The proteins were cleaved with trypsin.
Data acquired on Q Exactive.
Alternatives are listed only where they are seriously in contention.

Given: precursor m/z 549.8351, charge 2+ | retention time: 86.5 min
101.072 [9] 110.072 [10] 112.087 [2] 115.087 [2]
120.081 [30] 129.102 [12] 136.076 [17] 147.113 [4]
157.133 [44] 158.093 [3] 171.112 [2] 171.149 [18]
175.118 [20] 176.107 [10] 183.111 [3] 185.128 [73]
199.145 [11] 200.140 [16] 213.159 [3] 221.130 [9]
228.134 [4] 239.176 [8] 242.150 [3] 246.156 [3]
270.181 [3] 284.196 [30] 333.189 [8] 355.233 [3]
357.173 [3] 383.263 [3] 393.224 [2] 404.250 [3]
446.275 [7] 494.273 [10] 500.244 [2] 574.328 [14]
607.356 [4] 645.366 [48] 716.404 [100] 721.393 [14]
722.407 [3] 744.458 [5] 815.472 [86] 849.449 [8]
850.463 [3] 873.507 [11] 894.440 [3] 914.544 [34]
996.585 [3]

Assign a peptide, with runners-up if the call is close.
ALVVAAQLSAR (confidence 99%)

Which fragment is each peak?
- 101.072: Imm-Q
- 112.087: Imm-R-NH3
- 157.133: a2
- 158.093: y1-NH3
- 171.112: int. VA
- 171.149: int. VV-CO
- 175.118: y1
- 185.128: b2
- 199.145: int. VV
- 213.159: int. LV
- 242.150: int. QL
- 246.156: y2
- 270.181: int. VVA
- 284.196: b3
- 333.189: y3
- 383.263: b4
- 446.275: y4
- 574.328: y5
- 645.366: y6
- 716.404: y7
- 815.472: y8
- 914.544: y9

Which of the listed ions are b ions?
b2, b3 and b4.

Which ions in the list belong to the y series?
y1, y2, y3, y4, y5, y6, y7, y8 and y9.

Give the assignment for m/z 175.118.
That's y1 at m/z 175.118, in other words the last residue (R), charge 1+.

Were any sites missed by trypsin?
Missed cleavages: none.